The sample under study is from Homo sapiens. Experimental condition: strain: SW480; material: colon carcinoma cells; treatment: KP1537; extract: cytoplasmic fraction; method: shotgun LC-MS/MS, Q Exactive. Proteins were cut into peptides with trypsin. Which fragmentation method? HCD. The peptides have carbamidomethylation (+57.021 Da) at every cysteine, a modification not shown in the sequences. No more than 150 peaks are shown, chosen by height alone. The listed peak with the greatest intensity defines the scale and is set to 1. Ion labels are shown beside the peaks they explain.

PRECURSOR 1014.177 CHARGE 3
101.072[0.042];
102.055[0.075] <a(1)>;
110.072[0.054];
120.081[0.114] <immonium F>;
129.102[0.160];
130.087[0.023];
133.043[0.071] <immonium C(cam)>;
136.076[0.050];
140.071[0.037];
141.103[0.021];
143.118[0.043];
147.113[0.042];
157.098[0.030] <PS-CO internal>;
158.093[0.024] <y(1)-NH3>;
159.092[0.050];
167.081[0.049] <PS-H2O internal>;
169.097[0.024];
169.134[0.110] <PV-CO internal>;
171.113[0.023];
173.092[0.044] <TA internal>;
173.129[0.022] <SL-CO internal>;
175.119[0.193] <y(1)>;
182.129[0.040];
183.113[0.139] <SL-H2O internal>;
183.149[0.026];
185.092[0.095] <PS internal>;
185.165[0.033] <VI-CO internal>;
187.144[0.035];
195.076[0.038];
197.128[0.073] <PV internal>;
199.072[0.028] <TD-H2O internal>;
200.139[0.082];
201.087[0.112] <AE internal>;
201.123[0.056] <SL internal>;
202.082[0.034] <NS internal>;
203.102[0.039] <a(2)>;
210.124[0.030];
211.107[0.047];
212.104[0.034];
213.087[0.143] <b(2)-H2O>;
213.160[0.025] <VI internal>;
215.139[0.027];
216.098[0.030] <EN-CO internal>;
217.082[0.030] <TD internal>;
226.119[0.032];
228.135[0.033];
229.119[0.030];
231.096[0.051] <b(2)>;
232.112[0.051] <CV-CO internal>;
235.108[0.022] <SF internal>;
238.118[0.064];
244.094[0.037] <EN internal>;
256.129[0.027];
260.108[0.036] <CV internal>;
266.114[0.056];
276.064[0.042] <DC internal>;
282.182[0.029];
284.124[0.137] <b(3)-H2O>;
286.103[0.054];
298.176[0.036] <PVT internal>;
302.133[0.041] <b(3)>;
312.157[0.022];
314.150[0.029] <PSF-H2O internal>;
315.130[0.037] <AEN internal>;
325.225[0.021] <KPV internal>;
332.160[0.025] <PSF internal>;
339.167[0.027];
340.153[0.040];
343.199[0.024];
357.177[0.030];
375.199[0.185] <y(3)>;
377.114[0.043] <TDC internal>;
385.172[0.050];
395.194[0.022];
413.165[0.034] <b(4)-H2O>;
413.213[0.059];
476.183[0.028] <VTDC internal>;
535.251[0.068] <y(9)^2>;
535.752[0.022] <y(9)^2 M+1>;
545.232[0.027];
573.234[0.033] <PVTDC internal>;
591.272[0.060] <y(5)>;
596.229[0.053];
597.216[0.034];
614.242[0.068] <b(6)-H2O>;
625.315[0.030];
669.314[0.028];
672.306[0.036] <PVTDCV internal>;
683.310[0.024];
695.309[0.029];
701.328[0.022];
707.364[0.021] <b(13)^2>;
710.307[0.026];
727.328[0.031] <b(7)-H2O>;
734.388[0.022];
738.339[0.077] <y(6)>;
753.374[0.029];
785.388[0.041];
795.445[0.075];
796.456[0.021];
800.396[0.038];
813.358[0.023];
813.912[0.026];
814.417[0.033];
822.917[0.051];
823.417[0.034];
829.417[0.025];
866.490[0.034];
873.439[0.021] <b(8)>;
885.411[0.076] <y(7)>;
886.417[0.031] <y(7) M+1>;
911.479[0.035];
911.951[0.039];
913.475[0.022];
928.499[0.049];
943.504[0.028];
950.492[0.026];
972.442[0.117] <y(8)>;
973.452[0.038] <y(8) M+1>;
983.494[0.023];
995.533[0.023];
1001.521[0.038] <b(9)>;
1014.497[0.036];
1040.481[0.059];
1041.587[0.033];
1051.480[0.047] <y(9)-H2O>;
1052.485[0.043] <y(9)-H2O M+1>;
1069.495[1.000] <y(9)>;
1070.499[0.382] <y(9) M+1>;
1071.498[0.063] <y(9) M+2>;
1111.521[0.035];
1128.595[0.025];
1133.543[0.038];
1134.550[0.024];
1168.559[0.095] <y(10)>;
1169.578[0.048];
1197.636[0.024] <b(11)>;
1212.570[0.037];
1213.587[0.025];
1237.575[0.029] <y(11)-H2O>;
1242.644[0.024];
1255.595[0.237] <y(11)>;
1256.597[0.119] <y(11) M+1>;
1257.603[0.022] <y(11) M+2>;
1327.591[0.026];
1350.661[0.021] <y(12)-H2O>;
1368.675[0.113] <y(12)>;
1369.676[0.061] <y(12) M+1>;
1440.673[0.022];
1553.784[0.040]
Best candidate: ETAENSLKKPVTDCVISVPSFFTDAER 90%
Modified residues: only the fixed ones | Share of listed intensity explained: 65% | Protein's organism: Homo sapiens | Neutral mass: 3039.509 Da